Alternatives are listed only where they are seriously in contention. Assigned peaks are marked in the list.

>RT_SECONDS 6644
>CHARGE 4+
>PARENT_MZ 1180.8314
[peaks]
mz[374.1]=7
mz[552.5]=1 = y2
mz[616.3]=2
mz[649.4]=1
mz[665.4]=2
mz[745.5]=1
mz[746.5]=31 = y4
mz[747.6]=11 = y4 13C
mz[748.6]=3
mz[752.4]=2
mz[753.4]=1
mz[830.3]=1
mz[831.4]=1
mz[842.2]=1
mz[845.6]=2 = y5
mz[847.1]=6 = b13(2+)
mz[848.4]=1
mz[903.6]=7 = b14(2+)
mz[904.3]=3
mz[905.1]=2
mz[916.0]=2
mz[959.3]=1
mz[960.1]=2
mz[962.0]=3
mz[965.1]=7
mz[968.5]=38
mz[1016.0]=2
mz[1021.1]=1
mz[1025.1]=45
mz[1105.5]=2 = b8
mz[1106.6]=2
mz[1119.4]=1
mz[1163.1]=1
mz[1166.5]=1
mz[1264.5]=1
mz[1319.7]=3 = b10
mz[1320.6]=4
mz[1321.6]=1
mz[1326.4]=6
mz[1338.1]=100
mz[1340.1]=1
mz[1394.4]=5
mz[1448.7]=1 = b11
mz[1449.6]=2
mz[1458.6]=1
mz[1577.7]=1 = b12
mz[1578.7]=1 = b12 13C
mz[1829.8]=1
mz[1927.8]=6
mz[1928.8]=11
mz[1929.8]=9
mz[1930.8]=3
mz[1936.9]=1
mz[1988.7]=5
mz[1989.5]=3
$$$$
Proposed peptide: [+304.2071]-GQEEGGGWDVEEDLELPPELDISPGAAGGAEDGFFVPPTK[+304.2071] (0.90)
Mods: a TMTpro tag on the N-terminus and a TMTpro tag on K40
Elemental formula: C198[13C]14H317N45[15N]4O72
Backbone bonds with an ion: 9 of 39
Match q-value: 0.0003
Measured neutral mass: 4719.296 Da
Order not fixed by the main ion series: G1-W8, D9-V10, E15-F35, T39-K40

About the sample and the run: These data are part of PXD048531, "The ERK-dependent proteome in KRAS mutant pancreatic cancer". The sample derives from Homo sapiens. Sample conditions: material: cultured cells; health: pancreatic ductal adenocarcinoma (KRAS mutant); extract: total peptides (global proteome); multiplexed conditions: SCH772984 1 uM vs vehicle (DMSO), 1 h and 24 h; fraction: 8. Proteins were proteolysed with trypsin. How were the spectra acquired? On Orbitrap Fusion Lumos, using CID. Fragment tolerance: 0.5 m/z.